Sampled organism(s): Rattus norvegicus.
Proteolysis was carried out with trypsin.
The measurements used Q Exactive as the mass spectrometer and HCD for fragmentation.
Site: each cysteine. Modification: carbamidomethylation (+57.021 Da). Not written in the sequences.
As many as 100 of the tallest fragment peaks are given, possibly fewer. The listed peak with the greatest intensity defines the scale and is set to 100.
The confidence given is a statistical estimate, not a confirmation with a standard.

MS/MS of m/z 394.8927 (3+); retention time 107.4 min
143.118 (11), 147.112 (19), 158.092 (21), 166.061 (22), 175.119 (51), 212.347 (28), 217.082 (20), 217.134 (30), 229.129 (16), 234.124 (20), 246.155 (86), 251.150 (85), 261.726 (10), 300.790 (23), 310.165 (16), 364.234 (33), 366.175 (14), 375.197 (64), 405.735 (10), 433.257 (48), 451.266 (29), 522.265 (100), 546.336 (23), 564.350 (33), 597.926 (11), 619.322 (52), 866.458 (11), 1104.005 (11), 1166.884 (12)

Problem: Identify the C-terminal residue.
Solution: Residue: arginine (R).

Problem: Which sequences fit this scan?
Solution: LHLSLPFEAR (prob. 99%)

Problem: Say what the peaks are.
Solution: {"y1-NH3": 158.092, "y1": 175.119, "b4-H2O++": 217.134, "y2-NH3": 229.129, "y2": 246.155, "b2": 251.150, "y5++": 310.165, "b3": 364.234, "y3": 375.197, "b4-H2O": 433.257, "b4": 451.266, "y4": 522.265, "b5-H2O": 546.336, "b5": 564.350, "y5": 619.322}

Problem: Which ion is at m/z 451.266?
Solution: At m/z 451.266 the ion is b4, which denotes the first 4 residues (LHLS), charge 1+.

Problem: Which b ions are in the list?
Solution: b2, b3, b4 and b5.